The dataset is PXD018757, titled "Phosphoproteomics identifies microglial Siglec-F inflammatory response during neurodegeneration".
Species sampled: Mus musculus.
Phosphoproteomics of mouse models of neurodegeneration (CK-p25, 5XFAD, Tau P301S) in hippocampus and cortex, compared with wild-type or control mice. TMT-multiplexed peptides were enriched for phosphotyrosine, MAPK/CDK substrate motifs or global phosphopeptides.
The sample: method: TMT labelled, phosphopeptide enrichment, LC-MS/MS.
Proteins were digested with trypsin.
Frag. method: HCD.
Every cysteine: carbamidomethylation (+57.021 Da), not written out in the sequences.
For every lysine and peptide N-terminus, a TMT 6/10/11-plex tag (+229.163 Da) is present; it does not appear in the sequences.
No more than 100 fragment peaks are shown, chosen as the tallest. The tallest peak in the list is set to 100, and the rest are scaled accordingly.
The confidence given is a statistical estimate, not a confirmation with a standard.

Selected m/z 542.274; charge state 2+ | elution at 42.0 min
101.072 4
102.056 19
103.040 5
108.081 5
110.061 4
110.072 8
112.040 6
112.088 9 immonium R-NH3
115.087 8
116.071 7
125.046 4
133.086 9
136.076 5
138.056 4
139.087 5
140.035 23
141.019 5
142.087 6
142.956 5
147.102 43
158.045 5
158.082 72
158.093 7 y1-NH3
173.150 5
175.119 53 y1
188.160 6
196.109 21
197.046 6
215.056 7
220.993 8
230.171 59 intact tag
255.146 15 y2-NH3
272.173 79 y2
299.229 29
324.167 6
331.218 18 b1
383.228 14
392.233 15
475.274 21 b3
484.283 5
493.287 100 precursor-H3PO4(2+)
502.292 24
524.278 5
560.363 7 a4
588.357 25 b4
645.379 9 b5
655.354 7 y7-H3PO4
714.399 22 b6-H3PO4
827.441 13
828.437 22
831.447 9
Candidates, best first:
#1 TSGLGS[+79.9663]PR	99%
Molecular formula: C39[13C]4H76N12[15N]O17P | Intensity explained: 49% | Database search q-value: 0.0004 | Source protein: Pleckstrin homology domain-containing family H member 1 (Plekhh1, Q80TI1) | Protein positions: 516-523 | Taxon: Mus musculus | Residues whose order the peaks leave open: S2-G3